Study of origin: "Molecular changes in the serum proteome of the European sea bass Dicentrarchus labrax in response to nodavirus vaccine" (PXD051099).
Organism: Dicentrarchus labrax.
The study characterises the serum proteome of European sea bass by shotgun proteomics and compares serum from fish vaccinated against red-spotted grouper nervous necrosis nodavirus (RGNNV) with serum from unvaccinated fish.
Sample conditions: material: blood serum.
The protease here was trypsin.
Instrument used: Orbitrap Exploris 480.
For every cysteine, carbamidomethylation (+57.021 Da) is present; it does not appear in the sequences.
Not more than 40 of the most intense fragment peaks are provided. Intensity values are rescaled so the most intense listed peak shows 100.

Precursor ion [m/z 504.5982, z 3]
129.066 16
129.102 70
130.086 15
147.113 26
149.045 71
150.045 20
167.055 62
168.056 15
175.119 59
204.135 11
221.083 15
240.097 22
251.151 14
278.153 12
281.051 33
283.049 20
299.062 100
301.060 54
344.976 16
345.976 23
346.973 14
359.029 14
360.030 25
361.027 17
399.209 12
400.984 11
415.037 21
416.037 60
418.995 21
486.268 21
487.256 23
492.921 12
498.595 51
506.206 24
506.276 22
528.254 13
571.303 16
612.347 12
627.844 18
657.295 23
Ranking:
1) EQLKEKVEEHSR [99%]
PTMs: none | Molecular formula: C63H106N20O23 | Calculated monoisotopic mass: 1510.7740 Da | Intensity explained: 19% | Bonds covered: 6 of 11 | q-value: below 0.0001 | From protein: B30.2/SPRY domain-containing protein (si:ch211-14a17.10, A0A8P4GA14) | Residues: 959-970 | Organism: Dicentrarchus labrax | Order not fixed by the main ion series: E1-Q2, K4-V7, H10-S11
Fragment matches: 175.119: y(1)+, 240.097: b(2)-H2O+, 399.209: y(3)+, 498.595: p-H2O+++, 528.254: y(4)+, 571.303: y(9)++, 627.844: y(10)++, 657.295: y(5)+